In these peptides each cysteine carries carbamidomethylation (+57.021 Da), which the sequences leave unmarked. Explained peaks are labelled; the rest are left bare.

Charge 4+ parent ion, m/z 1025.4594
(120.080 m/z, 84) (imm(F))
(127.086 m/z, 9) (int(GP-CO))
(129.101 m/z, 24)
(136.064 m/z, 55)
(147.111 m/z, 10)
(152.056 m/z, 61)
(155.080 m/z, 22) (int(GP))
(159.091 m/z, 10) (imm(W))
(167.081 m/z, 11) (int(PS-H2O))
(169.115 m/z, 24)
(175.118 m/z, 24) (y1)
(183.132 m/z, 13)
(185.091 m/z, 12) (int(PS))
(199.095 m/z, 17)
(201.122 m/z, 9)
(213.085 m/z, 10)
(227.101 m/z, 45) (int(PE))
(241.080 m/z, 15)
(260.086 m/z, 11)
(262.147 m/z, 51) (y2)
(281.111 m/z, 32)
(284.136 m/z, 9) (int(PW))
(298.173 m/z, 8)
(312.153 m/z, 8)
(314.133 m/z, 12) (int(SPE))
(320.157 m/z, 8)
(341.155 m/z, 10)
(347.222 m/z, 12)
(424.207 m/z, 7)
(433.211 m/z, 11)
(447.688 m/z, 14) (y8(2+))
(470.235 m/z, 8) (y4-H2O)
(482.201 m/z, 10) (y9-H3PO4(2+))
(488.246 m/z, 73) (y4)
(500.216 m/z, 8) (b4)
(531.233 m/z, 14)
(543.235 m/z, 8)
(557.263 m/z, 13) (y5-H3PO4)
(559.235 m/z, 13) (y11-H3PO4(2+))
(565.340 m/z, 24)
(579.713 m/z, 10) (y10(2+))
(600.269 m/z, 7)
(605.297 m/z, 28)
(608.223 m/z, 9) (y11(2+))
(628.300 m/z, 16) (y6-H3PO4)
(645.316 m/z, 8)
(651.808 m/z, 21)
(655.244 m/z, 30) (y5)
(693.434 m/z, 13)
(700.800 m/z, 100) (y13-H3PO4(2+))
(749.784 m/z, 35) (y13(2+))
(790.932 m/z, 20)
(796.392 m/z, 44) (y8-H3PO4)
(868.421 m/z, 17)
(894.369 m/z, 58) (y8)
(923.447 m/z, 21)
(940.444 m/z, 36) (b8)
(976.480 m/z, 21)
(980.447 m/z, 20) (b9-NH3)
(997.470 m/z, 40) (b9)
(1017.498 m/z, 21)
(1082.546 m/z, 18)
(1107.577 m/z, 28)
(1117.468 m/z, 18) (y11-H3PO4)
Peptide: QSHFPETLGPPSASSPESPVLAASPEPWGPS[Phospho]PAAS[Phospho]PESR, 0.90
Mods: phosphorylation on S31 and phosphorylation on S35
Monoisotopic mass: 4097.8085 Da
Cleavages seen: 11 of 38
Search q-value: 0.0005
From protein: Chromosome alignment-maintaining phosphoprotein 1 (CHAMP1, Q96JM3)
Location: 230-268
Neutral mass: 4097.808 Da

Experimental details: In terms of species, the sample is from Homo sapiens. Sample details: material: cancer cell line. Proteins were subjected to digestion with trypsin. The peptides were measured on Q Exactive Plus.